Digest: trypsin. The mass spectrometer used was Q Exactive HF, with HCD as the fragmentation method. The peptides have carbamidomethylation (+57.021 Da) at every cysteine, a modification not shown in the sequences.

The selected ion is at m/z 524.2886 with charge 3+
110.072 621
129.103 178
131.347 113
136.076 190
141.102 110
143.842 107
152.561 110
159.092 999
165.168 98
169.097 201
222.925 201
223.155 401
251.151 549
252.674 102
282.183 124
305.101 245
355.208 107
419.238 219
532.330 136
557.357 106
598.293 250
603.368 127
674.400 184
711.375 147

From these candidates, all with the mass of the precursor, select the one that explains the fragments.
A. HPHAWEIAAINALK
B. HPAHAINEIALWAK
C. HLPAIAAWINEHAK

Best fit: C
Number of matched b and y ions: 0 for A, 0 for B and 8 for C.

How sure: 0.99
What each peak is:
- 110.072: immonium H
- 129.103: y1-H2O
- 141.102: int. PA-CO
- 159.092: immonium W
- 169.097: int. PA
- 223.155: a2
- 251.151: b2
- 282.183: int. LPA
- 355.208: y3
- 419.238: b4
- 532.330: b5
- 598.293: y5
- 603.368: b6
- 674.400: b7
- 711.375: y6